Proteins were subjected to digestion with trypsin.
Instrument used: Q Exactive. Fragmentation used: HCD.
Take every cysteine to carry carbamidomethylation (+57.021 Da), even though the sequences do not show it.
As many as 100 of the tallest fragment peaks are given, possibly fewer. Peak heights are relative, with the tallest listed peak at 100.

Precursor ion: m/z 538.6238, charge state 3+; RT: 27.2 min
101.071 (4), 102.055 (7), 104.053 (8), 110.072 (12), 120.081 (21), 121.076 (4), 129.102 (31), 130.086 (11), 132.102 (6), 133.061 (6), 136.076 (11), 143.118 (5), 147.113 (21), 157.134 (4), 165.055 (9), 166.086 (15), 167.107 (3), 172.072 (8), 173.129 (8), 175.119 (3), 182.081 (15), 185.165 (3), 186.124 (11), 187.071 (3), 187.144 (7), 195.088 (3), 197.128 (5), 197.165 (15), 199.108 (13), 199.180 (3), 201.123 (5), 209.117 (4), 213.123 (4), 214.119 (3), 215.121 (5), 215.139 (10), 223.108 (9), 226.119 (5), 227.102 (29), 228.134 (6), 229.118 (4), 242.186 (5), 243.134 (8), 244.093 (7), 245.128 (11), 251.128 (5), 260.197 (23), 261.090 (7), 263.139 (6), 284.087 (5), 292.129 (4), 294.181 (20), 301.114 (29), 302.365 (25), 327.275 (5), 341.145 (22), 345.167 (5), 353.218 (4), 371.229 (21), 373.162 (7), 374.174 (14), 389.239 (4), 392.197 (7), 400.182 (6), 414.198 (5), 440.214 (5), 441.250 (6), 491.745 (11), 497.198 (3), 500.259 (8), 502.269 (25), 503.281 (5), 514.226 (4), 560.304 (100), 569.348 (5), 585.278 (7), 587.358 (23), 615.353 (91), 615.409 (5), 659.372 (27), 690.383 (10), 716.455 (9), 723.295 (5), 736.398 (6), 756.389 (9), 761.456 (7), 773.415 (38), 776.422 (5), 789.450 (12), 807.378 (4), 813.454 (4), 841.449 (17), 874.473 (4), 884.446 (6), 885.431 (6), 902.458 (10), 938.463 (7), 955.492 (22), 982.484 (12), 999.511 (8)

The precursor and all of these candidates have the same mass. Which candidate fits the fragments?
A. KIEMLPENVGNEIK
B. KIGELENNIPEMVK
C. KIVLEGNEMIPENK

Option A: KIEMLPENVGNEIK.

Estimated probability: 0.99
Annotated peaks: y1 (147.113), y2 (260.197), y3 (389.239), y4 (503.281), y5 (560.304), y6 (659.372), y7 (773.415), y8 (902.458), y9 (999.511), y9(2+) (500.259), b2 (242.186), b3 (371.229), b4 (502.269), b5 (615.353), b7 (841.449), b8 (955.492), y1-18 (129.102), y1-17 (130.086), y7-17 (756.389), y8-18 (884.446), y8-17 (885.431), y9-17 (982.484), y9-17(2+) (491.745), b3-18 (353.218), b8-17 (938.463), a5 (587.358), a7 (813.454), internal GN (172.072), internal NV-28 (186.124), internal PE-28 (199.108), internal NV (214.119), internal IE-28 (215.139), internal PE (227.102), internal IE (243.134), internal EN (244.093), internal EM (261.090), internal GNE (301.114), internal PEN (341.145), internal IEM (374.174), internal ENVG (400.182), internal GNEI (414.198), internal PENV (440.214), immonium E (102.055), immonium M (104.053)